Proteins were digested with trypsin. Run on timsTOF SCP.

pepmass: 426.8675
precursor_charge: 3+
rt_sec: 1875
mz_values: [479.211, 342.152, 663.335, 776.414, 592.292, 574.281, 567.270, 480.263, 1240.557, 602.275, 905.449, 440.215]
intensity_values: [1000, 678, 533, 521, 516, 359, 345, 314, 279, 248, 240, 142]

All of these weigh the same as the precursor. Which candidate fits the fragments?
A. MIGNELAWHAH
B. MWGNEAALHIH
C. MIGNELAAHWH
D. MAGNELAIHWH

Which one? D, MAGNELAIHWH.

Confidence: 99%
Identified fragments: 342.152 -> y2; 479.211 -> y3; 592.292 -> y4; 663.335 -> y5; 776.414 -> y6; 905.449 -> y7; 574.281 -> y10++